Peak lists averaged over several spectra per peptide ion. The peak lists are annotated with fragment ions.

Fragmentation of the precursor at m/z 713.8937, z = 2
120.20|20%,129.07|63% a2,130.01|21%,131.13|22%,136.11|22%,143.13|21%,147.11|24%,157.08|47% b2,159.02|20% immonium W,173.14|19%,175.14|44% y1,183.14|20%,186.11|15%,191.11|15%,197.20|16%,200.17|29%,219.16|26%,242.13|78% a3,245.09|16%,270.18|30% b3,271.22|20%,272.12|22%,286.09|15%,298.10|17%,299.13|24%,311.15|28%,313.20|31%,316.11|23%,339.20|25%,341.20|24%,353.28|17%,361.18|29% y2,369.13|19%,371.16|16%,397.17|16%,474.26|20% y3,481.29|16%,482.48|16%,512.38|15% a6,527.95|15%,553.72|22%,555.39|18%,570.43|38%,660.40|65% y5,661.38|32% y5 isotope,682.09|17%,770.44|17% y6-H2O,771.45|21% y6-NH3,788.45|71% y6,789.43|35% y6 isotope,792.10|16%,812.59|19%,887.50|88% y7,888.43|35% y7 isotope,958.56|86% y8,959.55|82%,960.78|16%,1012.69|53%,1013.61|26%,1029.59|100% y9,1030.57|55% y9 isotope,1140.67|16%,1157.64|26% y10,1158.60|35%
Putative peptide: GVLQAAVQGELWR
Match probability: 99%
Modified residues: none; Molecular formula: C64H103N19O18; Intensity explained: 50%; Bond coverage: 10 of 12

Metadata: Sample source (organism): Zea mays. Fragmentation type: HCD. Fragment masses are of low resolution, good to about 0.5 m/z.